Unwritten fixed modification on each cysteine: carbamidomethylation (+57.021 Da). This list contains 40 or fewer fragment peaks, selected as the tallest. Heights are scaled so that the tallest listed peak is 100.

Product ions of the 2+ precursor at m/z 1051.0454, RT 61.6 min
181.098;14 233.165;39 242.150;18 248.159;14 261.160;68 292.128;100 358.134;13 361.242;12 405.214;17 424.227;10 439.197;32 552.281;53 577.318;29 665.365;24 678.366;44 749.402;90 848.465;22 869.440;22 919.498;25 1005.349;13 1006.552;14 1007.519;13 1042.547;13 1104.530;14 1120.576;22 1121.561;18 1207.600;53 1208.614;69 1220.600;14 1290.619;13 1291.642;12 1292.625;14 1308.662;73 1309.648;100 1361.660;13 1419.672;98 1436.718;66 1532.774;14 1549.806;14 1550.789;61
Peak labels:
248.159 → y2 +TK
361.242 → y3 +L
577.318 → y5 +SE
678.366 → y6 +T
749.402 → y7 +A
848.465 → y8 +V
919.498 → y9 +A
1006.552 → y10 +S
1120.576 → y11 +N
1207.600 → y12 +S
1308.662 → y13 +T
1436.718 → y14 +Q
1549.806 → y15 +L
261.160 → b2 +LF
424.227 → b3 +Y
552.281 → b4 +Q
665.365 → b5 +L
1291.642 → y13-NH3
1419.672 → y14-NH3
1532.774 → y15-NH3
233.165 → a2
242.150 → QL internal
292.128 → YQ internal
405.214 → YQL internal
439.197 → FYQ internal
Possible sequences:
  LFYQLQTSNSAVATSELTK	firm
Modified residues: none; Elemental formula: C93H149N23O32; Mass error: +1.1 ppm; Share of listed intensity explained: 70%; Backbone bonds with an ion: 15 of 18; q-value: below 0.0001; From protein: ubiquitinyl hydrolase 1 (SMACR_02643, A0A8S9A397); Order taken from the database: L1-F2, S15-E16, T18-K19

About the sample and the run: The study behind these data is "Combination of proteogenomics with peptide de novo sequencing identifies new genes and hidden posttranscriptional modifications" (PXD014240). The sample was taken from Sordaria macrospora. Sample details: strain: R19027 (wild type); genotype: wild type; genome: PRJNA391581; material: mycelium; time: 7 days; medium: BMM liquid medium; method: trypsin digestion, pH 8. Digestion: trypsin.